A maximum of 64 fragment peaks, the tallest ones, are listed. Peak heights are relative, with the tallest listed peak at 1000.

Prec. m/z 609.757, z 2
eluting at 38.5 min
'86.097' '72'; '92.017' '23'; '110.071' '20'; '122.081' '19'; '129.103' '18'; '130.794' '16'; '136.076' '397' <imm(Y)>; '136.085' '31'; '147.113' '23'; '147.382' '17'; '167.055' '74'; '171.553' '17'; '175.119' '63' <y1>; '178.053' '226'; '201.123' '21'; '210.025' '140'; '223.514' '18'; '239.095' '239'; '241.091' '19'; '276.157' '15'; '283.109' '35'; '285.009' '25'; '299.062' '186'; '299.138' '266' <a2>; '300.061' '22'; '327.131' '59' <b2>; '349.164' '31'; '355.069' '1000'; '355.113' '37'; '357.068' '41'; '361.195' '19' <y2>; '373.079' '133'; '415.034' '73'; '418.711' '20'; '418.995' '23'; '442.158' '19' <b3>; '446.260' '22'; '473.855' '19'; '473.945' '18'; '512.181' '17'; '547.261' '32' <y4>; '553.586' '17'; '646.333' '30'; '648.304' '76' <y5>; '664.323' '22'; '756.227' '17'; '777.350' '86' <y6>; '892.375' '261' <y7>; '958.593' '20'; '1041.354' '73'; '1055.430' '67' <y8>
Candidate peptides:
#1 YYDETGEWR - secure
Calculated mass: 1217.4989 Da
Explained intensity: 32%
Backbone bonds with an ion: 7 of 8
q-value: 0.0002
From protein: Slr0907 protein (slr0907, Q55374)
Measured neutral mass: 1217.499 Da
Order not shown by the fragments: G6-E7

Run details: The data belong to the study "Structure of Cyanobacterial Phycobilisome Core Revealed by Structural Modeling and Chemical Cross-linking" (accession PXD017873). Material from Synechocystis sp. PCC 6803 substr. GT-S was analysed. Recorded for this sample: treatment: BS3 chemical cross-linking. Digestion of the proteins employed trypsin. Instrument | Q Exactive HF.